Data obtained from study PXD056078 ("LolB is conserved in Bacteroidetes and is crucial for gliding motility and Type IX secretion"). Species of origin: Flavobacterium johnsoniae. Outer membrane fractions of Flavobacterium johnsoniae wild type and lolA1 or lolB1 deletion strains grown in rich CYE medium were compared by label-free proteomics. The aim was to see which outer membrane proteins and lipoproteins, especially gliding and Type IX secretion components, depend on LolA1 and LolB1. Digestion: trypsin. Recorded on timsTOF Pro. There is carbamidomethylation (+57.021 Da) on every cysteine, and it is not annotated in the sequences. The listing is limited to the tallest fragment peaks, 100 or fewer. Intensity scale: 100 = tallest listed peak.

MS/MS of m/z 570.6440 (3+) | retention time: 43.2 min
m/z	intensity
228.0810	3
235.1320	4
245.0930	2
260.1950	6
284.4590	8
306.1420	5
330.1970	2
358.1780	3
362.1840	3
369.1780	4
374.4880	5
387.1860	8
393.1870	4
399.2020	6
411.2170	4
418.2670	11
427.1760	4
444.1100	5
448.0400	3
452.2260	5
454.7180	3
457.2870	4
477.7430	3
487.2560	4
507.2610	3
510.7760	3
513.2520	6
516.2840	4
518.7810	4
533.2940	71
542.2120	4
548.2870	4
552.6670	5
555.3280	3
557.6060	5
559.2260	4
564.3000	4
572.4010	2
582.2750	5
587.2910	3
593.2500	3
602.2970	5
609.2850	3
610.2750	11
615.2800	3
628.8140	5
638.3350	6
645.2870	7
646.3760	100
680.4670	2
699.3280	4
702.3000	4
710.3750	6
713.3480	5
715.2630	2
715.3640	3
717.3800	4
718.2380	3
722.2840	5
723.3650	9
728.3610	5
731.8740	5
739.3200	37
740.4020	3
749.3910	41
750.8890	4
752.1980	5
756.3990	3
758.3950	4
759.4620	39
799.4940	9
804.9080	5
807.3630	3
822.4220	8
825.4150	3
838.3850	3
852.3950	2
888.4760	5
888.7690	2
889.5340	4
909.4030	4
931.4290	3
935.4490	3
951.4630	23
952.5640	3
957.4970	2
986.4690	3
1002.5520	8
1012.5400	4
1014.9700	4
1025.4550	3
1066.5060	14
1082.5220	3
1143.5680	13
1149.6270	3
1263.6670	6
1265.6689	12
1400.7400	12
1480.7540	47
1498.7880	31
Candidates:
- VLPHNFNELIDASIK | confident
Mods: none | Formula: C78H124N20O23 | Calculated monoisotopic mass: 1708.9148 Da | Precursor error: -2.7 ppm | Matched intensity: 53% | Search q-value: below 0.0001
Peaks accounted for: 646.3760 = y6 | 533.2940 = y5 | 1480.7540 = y13-NH3 | 749.3910 = y13^2 | 759.4620 = y7 | 739.3200 = PHNFNE internal | 951.4630 = b8 | 1400.7400 = y12 | 610.2750 = PHNFN internal | 418.2670 = y4 | 822.4220 = b7 | 387.1860 = IDAS internal | 1002.5520 = y9 | 1263.6670 = y11 | 260.1950 = y2 | 1149.6270 = y10 | 330.1970 = y3-NH3